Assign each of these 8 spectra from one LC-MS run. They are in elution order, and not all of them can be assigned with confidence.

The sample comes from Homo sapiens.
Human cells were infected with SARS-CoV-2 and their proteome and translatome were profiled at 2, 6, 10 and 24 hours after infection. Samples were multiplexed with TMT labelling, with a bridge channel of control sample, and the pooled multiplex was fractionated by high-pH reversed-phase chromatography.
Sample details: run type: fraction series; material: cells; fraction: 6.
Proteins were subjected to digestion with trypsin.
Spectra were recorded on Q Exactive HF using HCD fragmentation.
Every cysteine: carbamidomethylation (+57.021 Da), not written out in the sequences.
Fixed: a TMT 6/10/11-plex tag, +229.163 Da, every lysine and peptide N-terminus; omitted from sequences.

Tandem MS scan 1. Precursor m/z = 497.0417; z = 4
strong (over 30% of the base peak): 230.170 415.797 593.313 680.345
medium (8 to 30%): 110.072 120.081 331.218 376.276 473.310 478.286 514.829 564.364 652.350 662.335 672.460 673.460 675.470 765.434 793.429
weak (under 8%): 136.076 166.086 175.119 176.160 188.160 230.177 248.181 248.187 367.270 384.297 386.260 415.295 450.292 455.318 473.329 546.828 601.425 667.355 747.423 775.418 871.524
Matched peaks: y1+ +K = 376.276, y2++ +K = 367.270, y3++ +P = 415.797, y4++ +D = 473.310, y5++ +M(ox) = 546.828, b1+ +T = 331.218, b2+ +F = 478.286, b3+ +D = 593.313, b4+ +S = 680.345, b5+ +I = 793.429, y5-CH4SO++ = 514.829, b4-H2O+ = 662.335, b5-H2O+ = 775.418, a2+ = 450.292, a4+ = 652.350, a5+ = 765.434, internal-PK = 455.318, imm F = 120.081, tag ion = 230.170
Possible sequences:
1. TFDSIVM(ox)DPKK with an M+1 precursor | 99%
Protein's organism: Homo sapiens
Observed mass: 1984.138 Da (M+1 peak)

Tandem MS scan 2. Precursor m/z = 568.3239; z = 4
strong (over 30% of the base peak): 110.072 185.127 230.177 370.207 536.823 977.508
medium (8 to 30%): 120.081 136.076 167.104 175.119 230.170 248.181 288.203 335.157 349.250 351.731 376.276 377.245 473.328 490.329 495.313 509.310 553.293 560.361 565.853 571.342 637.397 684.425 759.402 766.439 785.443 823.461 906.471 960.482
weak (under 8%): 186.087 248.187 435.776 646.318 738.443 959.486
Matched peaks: y1+ +K = 376.276, y3+ +PS = 560.361, b2++ +KD = 351.731, b4++ +PA = 435.776, b5++ +F = 509.310, b6++ +L = 565.853, imm H = 110.072, imm F = 120.081, imm Y = 136.076, tag ion = 230.170
Possible sequences:
1. KDPAFLHYYDPSK with an M+2 precursor | 75%
Observed mass: 2269.266 Da (M+2 peak)

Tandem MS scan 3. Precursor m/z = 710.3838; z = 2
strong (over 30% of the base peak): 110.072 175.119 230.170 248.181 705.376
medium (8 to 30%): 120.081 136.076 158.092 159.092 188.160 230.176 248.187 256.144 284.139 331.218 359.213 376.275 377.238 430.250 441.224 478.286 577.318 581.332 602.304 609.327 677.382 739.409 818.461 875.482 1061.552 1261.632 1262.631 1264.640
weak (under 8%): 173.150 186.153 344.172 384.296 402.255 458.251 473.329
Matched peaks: y1+ +R = 175.119, y3+ +PW = 458.251, y5+ +GS = 602.304, y9+ = 1061.552, b1+ +Q(deam) = 359.213, b2+ +A = 430.250, b3+ +F = 577.318, b4+ +Q = 705.376, b5+ +I = 818.461, b6+ +G = 875.482, y1-NH3+ = 158.092, y2-NH3+ = 344.172, y3-NH3+ = 441.224, a1+ = 331.218, a2+ = 402.255, a4+ = 677.382, imm F = 120.081, imm W = 159.092, tag ion = 230.170
Possible sequences:
1. Q(deam)AFQIGSPWR | 99%
Protein's organism: Homo sapiens
Observed mass: 1418.753 Da

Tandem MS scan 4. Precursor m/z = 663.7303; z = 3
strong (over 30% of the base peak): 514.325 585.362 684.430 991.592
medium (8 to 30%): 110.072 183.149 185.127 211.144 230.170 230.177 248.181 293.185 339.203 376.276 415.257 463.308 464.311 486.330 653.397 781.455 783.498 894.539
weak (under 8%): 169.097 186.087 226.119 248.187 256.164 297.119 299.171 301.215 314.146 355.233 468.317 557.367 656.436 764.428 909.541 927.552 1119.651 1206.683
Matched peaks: no assignments
Possible sequences: unknown
Observed mass: 1988.169 Da

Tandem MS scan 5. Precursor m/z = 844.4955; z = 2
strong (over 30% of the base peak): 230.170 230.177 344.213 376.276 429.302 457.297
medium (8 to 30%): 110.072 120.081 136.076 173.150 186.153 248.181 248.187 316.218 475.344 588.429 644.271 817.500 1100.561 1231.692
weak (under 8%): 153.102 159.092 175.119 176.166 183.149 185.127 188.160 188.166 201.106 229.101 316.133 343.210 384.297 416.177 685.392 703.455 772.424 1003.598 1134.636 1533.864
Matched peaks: y1+ +K = 376.276, y2+ +V = 475.344, y3+ +I = 588.429, y4+ +D = 703.455, y5+ +N = 817.500, y7+ +SV = 1003.598, y8+ +M = 1134.636, y9+ +P = 1231.692, b1+ +N = 344.213, b2+ +I = 457.297, b4+ +PM = 685.392, b5+ +S = 772.424, b8+ +VND = 1100.561, a1+ = 316.218, a2+ = 429.302, internal-PM-CO = 201.106, internal-PM = 229.101, internal-PMS = 316.133, internal-SVND = 416.177, internal-PMSVND = 644.271, tag ion = 230.170
Possible sequences:
1. NIPMSVNDIVK | 99%
Protein's organism: Homo sapiens
Observed mass: 1686.976 Da

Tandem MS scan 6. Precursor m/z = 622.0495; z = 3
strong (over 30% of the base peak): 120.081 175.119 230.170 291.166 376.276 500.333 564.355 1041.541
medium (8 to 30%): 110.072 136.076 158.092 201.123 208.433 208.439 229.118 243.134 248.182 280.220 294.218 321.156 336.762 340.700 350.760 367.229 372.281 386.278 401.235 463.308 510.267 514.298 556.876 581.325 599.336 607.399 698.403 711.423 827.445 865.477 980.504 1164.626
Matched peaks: y1+ +R = 175.119, y4+ +ATY = 510.267, y7+ +IEI = 865.477, y8+ +D = 980.504, y10+ +AL = 1164.626, b1++ +K = 294.218, b2++ +L = 350.760, b3++ +A = 386.278, b5++ +LD = 500.333, b6++ +I = 556.876, y1-NH3+ = 158.092, y2-NH3+ = 321.156, imm Y = 136.076, tag ion = 230.170
Possible sequences:
1. KLALDIEIATYR | 98%
Observed mass: 1863.127 Da
Peptide ends: one end was not made by the enzyme

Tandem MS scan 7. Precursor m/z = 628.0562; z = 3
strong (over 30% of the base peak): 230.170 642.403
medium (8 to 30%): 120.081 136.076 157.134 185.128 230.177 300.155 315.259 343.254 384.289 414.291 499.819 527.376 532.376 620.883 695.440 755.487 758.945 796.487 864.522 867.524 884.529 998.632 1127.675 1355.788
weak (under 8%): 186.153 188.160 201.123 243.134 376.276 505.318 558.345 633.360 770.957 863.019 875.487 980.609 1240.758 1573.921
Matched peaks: y1+ +K = 376.276, y2+ +R = 532.376, y3+ +Y = 695.440, y4+ +T = 796.487, y5+ +A = 867.524, y6+ +I = 980.609, b1+ +L = 343.254, a1+ = 315.259, imm Y = 136.076, tag ion = 230.170
Possible sequences:
1. LSLDIEIATYRK with an M+2 precursor | 90%
Protein's organism: Homo sapiens
Observed mass: 1881.147 Da (M+2 peak)

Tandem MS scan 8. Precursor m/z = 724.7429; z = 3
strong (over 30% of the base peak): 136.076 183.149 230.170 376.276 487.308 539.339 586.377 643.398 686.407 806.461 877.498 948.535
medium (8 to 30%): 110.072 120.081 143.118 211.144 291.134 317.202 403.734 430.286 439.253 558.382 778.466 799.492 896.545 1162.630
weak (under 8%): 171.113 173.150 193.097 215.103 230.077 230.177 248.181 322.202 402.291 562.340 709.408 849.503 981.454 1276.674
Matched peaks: y1+ +K = 376.276, y2+ +Y = 539.339, y3+ +F = 686.407, y4+ +I = 799.492, y5+ +P = 896.545, b1+ +S = 317.202, b2+ +L = 430.286, b3+ +G = 487.308, b4+ +V = 586.377, b5+ +G = 643.398, b6+ +Y = 806.461, b7+ +A = 877.498, b8+ +A = 948.535, b10+ +VD = 1162.630, b11+ +N = 1276.674, a2+ = 402.291, a4+ = 558.382, a6+ = 778.466, a7+ = 849.503, internal-LG-CO = 143.118, internal-LG = 171.113, internal-PI-CO = 183.149, internal-PI = 211.144, internal-VD = 215.103, internal-DN = 230.077, imm F = 120.081, imm Y = 136.076, tag ion = 230.170
Possible sequences:
1. SLGVGYAAVDNPIFYK | 99%
Protein's organism: Homo sapiens
Observed mass: 2171.207 Da